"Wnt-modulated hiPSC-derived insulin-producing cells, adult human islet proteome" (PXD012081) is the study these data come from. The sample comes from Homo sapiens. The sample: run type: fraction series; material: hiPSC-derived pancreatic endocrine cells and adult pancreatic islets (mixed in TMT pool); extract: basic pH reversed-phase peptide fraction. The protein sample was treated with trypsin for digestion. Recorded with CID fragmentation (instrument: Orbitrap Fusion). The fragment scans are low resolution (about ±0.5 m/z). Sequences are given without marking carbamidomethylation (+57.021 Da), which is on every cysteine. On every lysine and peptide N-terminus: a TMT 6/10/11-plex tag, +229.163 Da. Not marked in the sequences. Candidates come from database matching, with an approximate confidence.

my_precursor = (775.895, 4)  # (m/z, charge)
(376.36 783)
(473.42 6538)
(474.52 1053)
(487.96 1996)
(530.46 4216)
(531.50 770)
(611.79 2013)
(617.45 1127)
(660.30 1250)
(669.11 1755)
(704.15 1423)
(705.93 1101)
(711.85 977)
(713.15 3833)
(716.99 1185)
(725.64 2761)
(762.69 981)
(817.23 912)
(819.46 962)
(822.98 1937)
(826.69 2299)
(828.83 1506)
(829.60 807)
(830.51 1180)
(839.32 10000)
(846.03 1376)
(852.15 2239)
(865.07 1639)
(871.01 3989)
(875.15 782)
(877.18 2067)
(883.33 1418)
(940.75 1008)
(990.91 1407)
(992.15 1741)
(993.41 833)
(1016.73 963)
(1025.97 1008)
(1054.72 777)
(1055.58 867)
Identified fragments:
m/z 376.36: y1
m/z 473.42: y2
m/z 474.52: y2 isotope
m/z 530.46: y3
m/z 531.50: y3 isotope
m/z 617.45: y4
m/z 713.15: y11++
m/z 819.46: y6
m/z 826.69: y13++
m/z 839.32: b13++
m/z 883.33: y14++
m/z 940.75: y15++
m/z 1016.73: b16-H2O++
m/z 1025.97: b16++
Top hit: CELSSSVQTDINLPYLTMDSSGPK
Probability correct: 0.99
Modified residues: only the fixed ones; Matched intensity: 48%; Protein's organism: Homo sapiens; Measured neutral mass: 3099.551 Da; Residues the ladder does not order: C1-T9, N12-L13, P14-L16, T17-M18, D19-S20